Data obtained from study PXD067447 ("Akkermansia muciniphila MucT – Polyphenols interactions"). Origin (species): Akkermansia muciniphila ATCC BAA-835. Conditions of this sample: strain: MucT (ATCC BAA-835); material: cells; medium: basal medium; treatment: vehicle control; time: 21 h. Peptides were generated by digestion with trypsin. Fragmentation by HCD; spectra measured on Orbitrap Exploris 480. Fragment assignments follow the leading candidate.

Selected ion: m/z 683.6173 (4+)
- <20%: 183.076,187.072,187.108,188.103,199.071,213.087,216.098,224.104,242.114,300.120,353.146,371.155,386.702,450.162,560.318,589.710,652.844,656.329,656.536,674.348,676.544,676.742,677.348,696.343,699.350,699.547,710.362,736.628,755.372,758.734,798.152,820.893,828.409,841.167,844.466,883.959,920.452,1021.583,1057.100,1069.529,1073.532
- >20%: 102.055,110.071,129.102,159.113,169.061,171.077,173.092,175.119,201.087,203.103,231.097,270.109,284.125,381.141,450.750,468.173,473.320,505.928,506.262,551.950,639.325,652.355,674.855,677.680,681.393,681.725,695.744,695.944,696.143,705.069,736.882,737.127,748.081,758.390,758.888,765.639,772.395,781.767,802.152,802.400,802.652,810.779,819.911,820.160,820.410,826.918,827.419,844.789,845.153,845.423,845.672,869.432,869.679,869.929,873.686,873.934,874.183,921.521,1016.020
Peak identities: 175.12: y1, 560.32: y5, 772.40: y7, 386.70: y7(2+), 450.75: y8(2+), 921.52: y16(2+), 1021.58: y18(2+), 681.39: y18(3+), 1057.10: y19(2+), 705.07: y19(3+), 748.08: y20(3+), 781.77: y21(3+), 810.78: y22(3+), 844.47: y23(3+), 201.09: b2, 758.39: b21(3+), 755.37: y7-17, 183.08: b2-18, 284.13: b3-18, 371.16: b4-18, 102.06: a1, 173.09: a2, 681.73: y18(3+) 13C
Ranking:
1. EATSTEASINIARPYVKKPDTVANR - 99%
Modifications: none | Error: +3.7 ppm | Intensity explained: 25% | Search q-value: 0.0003 | Order not fixed by the main ion series: E1-A2, S8-I9, N10-K17, P19-D20, V22-N24